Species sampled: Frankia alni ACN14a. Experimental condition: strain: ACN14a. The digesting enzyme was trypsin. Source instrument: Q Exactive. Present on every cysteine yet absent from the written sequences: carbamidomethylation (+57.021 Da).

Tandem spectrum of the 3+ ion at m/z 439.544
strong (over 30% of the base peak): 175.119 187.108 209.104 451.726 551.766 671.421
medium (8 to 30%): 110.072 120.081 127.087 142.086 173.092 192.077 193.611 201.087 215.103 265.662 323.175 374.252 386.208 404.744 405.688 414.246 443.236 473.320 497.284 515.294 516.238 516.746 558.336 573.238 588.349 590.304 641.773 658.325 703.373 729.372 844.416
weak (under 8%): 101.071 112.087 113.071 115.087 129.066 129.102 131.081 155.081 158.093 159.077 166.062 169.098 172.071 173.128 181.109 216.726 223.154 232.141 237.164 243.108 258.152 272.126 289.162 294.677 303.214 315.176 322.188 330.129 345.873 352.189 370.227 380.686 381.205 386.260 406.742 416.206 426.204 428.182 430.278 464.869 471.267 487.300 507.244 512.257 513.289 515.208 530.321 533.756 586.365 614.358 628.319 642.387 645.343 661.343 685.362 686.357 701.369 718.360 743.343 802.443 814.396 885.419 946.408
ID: DVAEAADDAQRR
P(correct): 0.99
Chemical formula: C51H85N19O22 | Calculated mass: 1315.6117 Da | Explained intensity: 35% | Backbone bonds with an ion: 7 of 11 | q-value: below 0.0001 | Species: Frankia alni
Fragment annotation:
* 175.119 = y(1)
* 530.321 = y(4)
* 265.662 = y(4)^2+
* 645.343 = y(5)
* 323.175 = y(5)^2+
* 380.686 = y(6)^2+
* 416.206 = y(7)^2+
* 451.726 = y(8)^2+
* 551.766 = y(10)^2+
* 215.103 = b(2)
* 158.093 = y(1)-NH3
* 513.289 = y(4)-NH3
* 628.319 = y(5)-NH3
* 743.343 = y(6)-NH3
* 885.419 = y(8)-NH3
* 507.244 = y(9)-H2O^2+
* 187.108 = a(2)
* 272.126 = int(AEA)
* 101.071 = Q immonium
* 112.087 = R-NH3 immonium
Likely interfering peptide: GRGGTTAGAFGPGGR/3 at m/z 440.23, with y(2) 232.141, y(3) 289.162, y(5) 443.236, y(6) 590.304, b(8) 658.325, y(7) 661.343, y(8) 718.360